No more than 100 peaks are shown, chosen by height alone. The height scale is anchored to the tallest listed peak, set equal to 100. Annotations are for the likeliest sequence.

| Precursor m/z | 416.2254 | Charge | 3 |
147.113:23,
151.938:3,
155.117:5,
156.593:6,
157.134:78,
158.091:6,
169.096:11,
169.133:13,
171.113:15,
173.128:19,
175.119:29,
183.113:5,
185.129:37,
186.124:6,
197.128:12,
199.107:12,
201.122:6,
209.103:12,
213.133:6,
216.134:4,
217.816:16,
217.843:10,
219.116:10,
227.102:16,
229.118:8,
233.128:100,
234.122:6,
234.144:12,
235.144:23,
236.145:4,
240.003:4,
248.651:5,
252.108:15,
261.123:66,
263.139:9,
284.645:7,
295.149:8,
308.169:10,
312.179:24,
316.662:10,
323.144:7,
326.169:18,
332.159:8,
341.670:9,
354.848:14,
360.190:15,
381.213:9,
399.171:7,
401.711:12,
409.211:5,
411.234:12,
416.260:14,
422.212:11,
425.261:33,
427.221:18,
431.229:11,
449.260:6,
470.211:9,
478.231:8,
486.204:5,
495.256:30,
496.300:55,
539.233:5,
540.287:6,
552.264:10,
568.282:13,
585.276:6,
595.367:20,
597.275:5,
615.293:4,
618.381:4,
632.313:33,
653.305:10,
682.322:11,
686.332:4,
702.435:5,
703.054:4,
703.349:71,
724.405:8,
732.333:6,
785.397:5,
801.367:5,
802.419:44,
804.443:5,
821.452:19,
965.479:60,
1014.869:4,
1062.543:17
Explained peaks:
mz,ion
147.113,y1
234.144,y2
381.213,y3
495.256,y4
632.313,y5
316.662,y5++
703.349,y6
802.419,y7
401.711,y7++
965.479,y8
1062.543,y9
354.848,y9+++
185.129,b2
216.134,y2-H2O
478.231,y4-NH3
615.293,y5-NH3
686.332,y6-NH3
785.397,y7-NH3
157.134,a2
308.169,internal-VAH
323.144,internal-AHN
332.159,internal-APY
360.190,internal-PYV
422.212,internal-VAHN
431.229,internal-APYV
470.211,internal-AHNF
568.282,internal-PYVAH
Suggested sequence: IAPYVAHNFSK [confident]
Formula: C59H87N15O15
Theoretical neutral mass: 1245.6506 Da
Precursor error: +3.0 ppm
Cleavages seen: 9 of 10
Protein: Pyruvate carboxylase, mitochondrial (PC, P11498)
Position in protein: 590-600
Residues whose order the peaks leave open: I1-A2

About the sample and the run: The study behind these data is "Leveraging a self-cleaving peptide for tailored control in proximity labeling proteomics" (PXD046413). Derived from Homo sapiens. Sample details: material: cells; extract: streptavidin pull-down of biotinylated proteins. Peptides were generated by digestion with trypsin. Analysis was carried out on Q Exactive HF. The peak lists were processed by MaxQuant, which moves fragments of known charge to their 1+ m/z.